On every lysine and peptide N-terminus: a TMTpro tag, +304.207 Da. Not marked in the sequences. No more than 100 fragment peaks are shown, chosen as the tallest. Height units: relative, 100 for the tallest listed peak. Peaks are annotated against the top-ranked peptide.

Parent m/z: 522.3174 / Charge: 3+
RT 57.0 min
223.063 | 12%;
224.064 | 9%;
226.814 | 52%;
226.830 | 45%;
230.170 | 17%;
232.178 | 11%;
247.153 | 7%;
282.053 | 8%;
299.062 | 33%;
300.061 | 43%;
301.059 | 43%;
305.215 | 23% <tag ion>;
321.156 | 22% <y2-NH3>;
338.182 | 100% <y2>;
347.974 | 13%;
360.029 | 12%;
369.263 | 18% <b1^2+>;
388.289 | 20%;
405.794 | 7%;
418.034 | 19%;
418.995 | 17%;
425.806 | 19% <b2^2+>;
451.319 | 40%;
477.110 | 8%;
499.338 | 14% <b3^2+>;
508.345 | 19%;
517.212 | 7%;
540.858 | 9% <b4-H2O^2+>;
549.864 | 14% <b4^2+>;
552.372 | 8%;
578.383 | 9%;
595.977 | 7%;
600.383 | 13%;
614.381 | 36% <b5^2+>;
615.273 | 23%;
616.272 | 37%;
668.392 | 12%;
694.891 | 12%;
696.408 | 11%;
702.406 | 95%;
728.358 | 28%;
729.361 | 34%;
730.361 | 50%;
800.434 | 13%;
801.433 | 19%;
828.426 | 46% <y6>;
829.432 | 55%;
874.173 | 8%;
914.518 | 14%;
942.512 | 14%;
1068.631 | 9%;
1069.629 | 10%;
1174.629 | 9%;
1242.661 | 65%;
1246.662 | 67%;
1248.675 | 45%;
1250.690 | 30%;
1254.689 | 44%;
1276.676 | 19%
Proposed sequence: KIFTEYR
Probability: 95%
Error: +2.1 ppm; Measured neutral mass: 1563.930 Da; Residues whose order the peaks leave open: Y6-R7

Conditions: The digest was prepared with trypsin. Recorded on Orbitrap Fusion Lumos.